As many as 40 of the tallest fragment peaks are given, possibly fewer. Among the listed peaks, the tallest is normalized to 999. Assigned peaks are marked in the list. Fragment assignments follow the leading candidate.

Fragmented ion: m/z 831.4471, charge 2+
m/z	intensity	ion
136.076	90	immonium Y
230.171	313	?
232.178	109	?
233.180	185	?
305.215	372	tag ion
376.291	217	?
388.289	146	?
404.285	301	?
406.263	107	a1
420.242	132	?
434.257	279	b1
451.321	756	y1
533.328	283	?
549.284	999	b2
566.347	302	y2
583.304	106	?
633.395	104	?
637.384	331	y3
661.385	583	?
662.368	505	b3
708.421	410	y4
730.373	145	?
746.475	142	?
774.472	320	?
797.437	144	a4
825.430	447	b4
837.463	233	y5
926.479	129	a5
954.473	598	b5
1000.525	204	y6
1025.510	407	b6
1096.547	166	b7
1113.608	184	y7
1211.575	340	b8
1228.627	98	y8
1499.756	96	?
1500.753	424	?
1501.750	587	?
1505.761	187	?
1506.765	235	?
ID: (+304.21)-EDLYEAADK(+304.21) - 0.99
Formula: C61[13C]14H118N12[15N]4O25 | Calculated mass: 1660.8805 Da | Mass error: -0.5 ppm | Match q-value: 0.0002 | From protein: Prostaglandin E synthase 2 (PTGES2, Q9H7Z7) | Organism: Homo sapiens

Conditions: The sample was sourced from Homo sapiens. Sample details: material: cells. Digestion: trypsin. The data were collected using HCD fragmentation.